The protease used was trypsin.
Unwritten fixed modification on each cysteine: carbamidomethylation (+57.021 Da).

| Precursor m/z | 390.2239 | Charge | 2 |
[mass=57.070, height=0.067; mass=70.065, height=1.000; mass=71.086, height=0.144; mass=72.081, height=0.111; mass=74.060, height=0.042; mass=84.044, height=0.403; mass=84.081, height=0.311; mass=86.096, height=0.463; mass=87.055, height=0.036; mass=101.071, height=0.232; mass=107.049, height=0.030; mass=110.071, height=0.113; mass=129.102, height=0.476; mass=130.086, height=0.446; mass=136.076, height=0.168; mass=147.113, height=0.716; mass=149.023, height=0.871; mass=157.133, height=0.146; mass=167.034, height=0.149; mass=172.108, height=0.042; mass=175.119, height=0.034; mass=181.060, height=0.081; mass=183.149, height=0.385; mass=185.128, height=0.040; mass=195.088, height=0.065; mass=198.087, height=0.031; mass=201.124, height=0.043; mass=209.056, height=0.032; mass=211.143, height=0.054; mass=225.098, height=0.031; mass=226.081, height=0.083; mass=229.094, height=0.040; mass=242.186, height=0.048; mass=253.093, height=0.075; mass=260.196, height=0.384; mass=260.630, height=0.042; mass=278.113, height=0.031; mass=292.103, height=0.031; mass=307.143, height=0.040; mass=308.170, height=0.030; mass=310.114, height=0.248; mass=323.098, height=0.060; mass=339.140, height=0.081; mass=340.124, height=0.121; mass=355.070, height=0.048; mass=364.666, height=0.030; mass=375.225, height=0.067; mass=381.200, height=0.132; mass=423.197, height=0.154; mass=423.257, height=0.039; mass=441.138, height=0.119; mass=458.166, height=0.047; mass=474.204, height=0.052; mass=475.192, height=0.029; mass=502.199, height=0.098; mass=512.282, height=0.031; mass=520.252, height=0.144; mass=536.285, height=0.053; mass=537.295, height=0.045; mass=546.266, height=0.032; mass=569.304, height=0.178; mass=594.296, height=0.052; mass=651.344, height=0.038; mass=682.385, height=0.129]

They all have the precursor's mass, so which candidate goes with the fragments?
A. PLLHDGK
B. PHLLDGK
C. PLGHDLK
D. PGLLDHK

Answer: C (PLGHDLK).

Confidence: 99%
Interpreted peaks:
70.065 immonium P
84.081 immonium K-NH3
86.096 immonium L/I
110.071 immonium H
129.102 y1-H2O
130.086 y1-NH3
147.113 y1
183.149 a2
195.088 internal GH
211.143 b2
225.098 internal HD-CO
242.186 y2-H2O
253.093 internal HD
260.196 y2
260.630 b5++
308.170 b6-H2O++
310.114 internal GHD
375.225 y3
423.197 internal LGHD
512.282 y4
520.252 b5
569.304 y5
682.385 y6